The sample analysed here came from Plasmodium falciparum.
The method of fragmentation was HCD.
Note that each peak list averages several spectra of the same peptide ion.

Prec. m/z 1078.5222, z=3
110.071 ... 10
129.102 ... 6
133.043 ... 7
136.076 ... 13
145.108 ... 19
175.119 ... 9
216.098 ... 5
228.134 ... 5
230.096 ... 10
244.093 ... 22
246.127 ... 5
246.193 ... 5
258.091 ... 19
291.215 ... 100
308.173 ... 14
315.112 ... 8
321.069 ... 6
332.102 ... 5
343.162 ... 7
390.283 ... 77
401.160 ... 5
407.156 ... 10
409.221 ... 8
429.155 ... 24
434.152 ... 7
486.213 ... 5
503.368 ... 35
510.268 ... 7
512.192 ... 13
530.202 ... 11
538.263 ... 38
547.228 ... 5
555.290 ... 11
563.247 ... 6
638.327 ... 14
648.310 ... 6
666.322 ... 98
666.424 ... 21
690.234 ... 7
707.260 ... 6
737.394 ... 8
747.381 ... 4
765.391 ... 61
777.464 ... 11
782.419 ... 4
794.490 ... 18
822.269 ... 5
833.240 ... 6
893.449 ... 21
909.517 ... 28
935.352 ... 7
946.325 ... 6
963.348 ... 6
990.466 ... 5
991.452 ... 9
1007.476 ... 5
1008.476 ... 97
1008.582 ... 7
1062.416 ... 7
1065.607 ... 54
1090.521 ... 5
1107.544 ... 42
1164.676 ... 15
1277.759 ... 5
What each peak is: y1 at 291.215 | y2 at 390.283 | y3 at 503.368 | y4 at 666.424 | y5 at 794.490 | y6 at 909.517 | y7 at 1008.582 | y8 at 1065.607 | y9 at 1164.676 | y10 at 1277.759 | b1 at 308.173 | b2 at 409.221 | b3 at 538.263 | b4 at 666.322 | b5 at 765.391 | b6 at 893.449 | b7 at 1008.476 | b8 at 1107.544 | y5-NH3 at 777.464 | b4-H2O at 648.310 | b5-H2O at 747.381 | b7-H2O at 990.466 | b7-NH3 at 991.452 | b8-NH3 at 1090.521 | a3 at 510.268 | a4 at 638.327 | a5 at 737.394 | NT internal at 216.098 | QV internal at 228.134 | PC(+57.02)-CO internal at 230.096 | QD internal at 244.093 | PC(+57.02) internal at 258.091 | PC(+57.02)G internal at 315.112 | C(+57.02)C(+57.02) internal at 321.069 | C(+57.02)GN internal at 332.102 | VQD internal at 343.162 | DQY internal at 407.156 | PC(+57.02)GN internal at 429.155 | C(+57.02)C(+57.02)L internal at 434.152 | PC(+57.02)GNT internal at 530.202 | PC(+57.02)GNTC(+57.02) internal at 690.234 | immonium C(cam) at 133.043 | immonium Y at 136.076 | intact tag at 145.108
Top candidate: (+144.10)-YTEQVQDVPC(+57.02)GNTC(+57.02)C(+57.02)LVGVDQYIVK(+144.10) (0.99)
Chemical formula: C133[13C]6H221N35[15N]2O45S3
Intensity explained: 88%